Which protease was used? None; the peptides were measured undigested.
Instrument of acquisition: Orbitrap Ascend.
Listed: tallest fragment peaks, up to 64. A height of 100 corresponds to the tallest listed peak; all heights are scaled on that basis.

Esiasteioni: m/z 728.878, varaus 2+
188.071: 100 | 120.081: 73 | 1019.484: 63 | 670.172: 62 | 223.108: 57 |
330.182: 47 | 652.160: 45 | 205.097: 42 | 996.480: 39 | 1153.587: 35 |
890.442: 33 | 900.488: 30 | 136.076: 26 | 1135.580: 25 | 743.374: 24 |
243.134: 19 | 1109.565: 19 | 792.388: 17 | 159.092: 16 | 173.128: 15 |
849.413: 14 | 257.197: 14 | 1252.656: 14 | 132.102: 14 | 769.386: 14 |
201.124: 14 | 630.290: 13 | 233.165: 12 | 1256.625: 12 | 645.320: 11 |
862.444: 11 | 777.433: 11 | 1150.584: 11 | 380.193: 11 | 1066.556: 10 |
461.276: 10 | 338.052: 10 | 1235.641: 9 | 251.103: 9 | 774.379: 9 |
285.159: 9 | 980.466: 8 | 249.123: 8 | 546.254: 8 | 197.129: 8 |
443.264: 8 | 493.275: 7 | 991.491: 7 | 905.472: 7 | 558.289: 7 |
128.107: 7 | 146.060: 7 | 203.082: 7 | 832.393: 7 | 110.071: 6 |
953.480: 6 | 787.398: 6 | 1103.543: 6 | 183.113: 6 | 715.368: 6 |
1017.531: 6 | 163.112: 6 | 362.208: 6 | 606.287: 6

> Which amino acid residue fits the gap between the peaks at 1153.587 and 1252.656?
The gap equals 99.069 and corresponds to valine (V), which has a residue mass of 99.068.

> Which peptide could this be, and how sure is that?
VTFLFSKENSVW [near certain, 99%]

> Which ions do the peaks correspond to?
[(120.081, "imm. F"), (159.092, "imm. W"), (173.128, "a2"), (183.113, "b2-H2O"), (201.124, "b2"), (205.097, "y1"), (330.182, "b3-H2O"), (362.208, "int(TFL)"), (443.264, "b4-H2O"), (461.276, "b4"), (832.393, "y7-NH3"), (849.413, "y7"), (996.480, "y8"), (1066.556, "b9"), (1109.565, "y9"), (1135.580, "b10-H2O"), (1153.587, "b10"), (1235.641, "b11-NH3"), (1252.656, "b11"), (1256.625, "y10")]

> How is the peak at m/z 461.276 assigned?
It is b4 at m/z 461.276: the first 4 residues (VTFL), charge 1+.

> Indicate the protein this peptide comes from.
1-phosphatidylinositol 4,5-bisphosphate phosphodiesterase gamma-1 (PLCG1, P19174), residues 299 to 310.